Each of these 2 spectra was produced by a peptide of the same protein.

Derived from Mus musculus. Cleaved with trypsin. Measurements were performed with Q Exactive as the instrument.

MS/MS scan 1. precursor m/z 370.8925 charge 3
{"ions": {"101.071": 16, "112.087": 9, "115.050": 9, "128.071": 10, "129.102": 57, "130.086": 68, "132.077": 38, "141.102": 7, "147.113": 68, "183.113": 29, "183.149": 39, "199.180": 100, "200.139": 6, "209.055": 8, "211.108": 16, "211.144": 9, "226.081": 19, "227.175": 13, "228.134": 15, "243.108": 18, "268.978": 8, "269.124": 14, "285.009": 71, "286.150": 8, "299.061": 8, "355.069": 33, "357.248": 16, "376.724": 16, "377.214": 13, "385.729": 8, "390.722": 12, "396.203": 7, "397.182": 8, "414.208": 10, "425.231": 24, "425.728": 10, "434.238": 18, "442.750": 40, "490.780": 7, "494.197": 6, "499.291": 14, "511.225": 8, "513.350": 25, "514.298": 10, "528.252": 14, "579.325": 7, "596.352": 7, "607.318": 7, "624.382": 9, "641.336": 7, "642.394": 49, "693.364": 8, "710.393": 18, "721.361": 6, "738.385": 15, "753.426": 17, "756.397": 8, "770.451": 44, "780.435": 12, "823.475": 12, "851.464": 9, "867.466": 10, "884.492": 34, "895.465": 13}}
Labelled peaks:
| m/z | ion |
|---|---|
| 147.113 | y1 |
| 357.248 | y3 |
| 513.350 | y4 |
| 642.394 | y5 |
| 770.451 | y6 |
| 385.729 | y6(2+) |
| 884.492 | y7 |
| 442.750 | y7(2+) |
| 499.291 | y8(2+) |
| 227.175 | b2 |
| 851.464 | b7 |
| 129.102 | y1-H2O |
| 130.086 | y1-NH3 |
| 624.382 | y5-H2O |
| 753.426 | y6-NH3 |
| 376.724 | y6-H2O(2+) |
| 377.214 | y6-NH3(2+) |
| 867.466 | y7-NH3 |
| 434.238 | y7-NH3(2+) |
| 490.780 | y8-NH3(2+) |
| 199.180 | a2 |
| 823.475 | a7 |
| 183.149 | internal PI-CO |
| 200.139 | internal LN-CO |
| 211.144 | internal PI |
| 228.134 | internal LN |
| 243.108 | internal NQ |
| 286.150 | internal ER |
| 414.208 | internal QER |
| 528.252 | internal NQER |
| 101.071 | imm(Q) |
| 112.087 | imm(R-NH3) |
Best match: LLNQERPIK
Certainty: high, 99%

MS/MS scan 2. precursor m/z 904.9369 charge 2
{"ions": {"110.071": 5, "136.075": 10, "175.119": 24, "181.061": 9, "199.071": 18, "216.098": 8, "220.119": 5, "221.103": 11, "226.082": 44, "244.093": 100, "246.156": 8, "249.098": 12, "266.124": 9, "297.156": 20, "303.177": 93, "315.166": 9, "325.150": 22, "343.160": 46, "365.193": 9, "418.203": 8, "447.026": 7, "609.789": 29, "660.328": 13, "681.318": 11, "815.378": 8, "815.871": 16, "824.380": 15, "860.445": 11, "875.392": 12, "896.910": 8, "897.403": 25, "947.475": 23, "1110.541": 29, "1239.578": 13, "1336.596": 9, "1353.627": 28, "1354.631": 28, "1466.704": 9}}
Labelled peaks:
| m/z | ion |
|---|---|
| 175.119 | y1 |
| 303.177 | y2 |
| 418.203 | y3 |
| 660.328 | y5 |
| 860.445 | y7 |
| 947.475 | y8 |
| 1110.541 | y9 |
| 1239.578 | y10 |
| 1353.627 | y11 |
| 1466.704 | y12 |
| 244.093 | b2 |
| 343.160 | b3 |
| 1336.596 | y11-NH3 |
| 226.082 | b2-H2O |
| 325.150 | b3-H2O |
| 681.318 | b6-H2O |
| 216.098 | a2 |
| 315.166 | a3 |
| 136.075 | imm(Y) |
| 1354.631 | y11+i |
Best match: ENVINEYSSILEDQR
Certainty: high, 99%

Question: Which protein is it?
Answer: Fibrinogen beta chain (Fgb, Q8K0E8).

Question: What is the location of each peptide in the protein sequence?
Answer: LLNQERPIK (106-114), ENVINEYSSILEDQR (156-170).

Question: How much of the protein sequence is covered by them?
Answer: Of the 481 residues in the protein, the peptides cover 24, or 5%.